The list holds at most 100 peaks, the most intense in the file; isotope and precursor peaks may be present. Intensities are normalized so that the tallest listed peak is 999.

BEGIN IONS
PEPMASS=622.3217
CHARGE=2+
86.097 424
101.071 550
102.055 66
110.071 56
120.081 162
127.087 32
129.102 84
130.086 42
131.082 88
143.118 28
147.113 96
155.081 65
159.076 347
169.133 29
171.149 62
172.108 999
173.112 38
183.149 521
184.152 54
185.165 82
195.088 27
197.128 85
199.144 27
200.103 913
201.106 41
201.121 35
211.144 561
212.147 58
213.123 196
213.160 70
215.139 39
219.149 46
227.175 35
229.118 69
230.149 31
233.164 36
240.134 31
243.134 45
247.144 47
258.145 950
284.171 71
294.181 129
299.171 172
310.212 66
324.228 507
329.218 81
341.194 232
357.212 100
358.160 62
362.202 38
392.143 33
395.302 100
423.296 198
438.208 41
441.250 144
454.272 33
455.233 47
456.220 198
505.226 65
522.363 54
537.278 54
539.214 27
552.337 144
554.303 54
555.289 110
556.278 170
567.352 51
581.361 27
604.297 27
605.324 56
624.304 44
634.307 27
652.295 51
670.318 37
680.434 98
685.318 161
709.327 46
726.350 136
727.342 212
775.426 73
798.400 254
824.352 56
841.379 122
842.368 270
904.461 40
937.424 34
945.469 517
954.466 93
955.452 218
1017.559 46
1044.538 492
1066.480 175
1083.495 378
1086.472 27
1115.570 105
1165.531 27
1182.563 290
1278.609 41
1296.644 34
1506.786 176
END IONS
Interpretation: [+57.0215]-AAVFLEDFFK 0.80; or another sequence or form 0.20
Measured neutral mass: 1242.629 Da
Fragment ions:
Imm-L/I 86.097
a1 101.071
Imm-E 102.055
Imm-F 120.081
y1-H2O 129.102
y1-NH3 130.086
y1 147.113
a2 172.108
a2 isotope 173.112
b2 200.103
b2 isotope 201.106
y2 294.181
b3 299.171
internal-LED 358.160
internal-EDF 392.143
y3 441.250
internal-FLED 505.226
internal-EDFF 539.214
y4 556.278
y5 685.318
y6 798.400
y7 945.469
y8 1044.538
y9 1115.570

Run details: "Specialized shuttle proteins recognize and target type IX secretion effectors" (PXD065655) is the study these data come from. Derived from Flavobacterium johnsoniae. Recorded for this sample: strain: CJ1827 (streptomycin-resistant derivative of ATCC 17061); material: cell lysate; medium: Casitone Yeast Extract (CYE); extract: anti-GFP co-immunoprecipitation after DSSO cross-linking. The proteins underwent trypsin digestion. Source instrument: Q Exactive Plus. Charge deconvolution was applied to those fragments whose charge was readable.